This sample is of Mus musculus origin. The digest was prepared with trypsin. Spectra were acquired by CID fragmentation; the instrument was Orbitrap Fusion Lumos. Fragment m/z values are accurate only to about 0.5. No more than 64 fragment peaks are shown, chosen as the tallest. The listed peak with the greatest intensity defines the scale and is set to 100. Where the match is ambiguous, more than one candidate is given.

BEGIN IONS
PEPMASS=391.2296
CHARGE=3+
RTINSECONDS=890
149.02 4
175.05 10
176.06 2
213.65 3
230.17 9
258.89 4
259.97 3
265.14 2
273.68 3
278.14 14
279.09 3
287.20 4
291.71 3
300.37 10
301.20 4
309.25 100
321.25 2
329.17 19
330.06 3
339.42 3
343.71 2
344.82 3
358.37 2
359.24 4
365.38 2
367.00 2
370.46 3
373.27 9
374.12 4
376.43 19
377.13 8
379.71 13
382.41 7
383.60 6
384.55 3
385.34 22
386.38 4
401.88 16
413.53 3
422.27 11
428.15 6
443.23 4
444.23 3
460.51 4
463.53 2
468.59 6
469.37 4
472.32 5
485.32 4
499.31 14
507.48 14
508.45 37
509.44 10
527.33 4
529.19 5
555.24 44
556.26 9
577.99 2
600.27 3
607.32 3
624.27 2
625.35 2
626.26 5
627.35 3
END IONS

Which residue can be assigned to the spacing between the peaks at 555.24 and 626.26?
Gap 71.02: alanine (A), residue mass 71.04.

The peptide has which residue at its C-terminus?
Arginine, written R.

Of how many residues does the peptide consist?
A total of 8 residues.

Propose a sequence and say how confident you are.
[TMT6plex]-VPEATNRR [98%]

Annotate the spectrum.
- y1, 175.05
- b3²⁺, 278.14
- y5²⁺, 309.25
- b1, 329.17
- precursor-H2O³⁺, 385.34
- y7²⁺, 422.27
- b7²⁺, 499.31
- b3, 555.24
- b3 13C, 556.26
- b4, 626.26
- b4 13C, 627.35

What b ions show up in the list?
b1, b3, b4 and b7.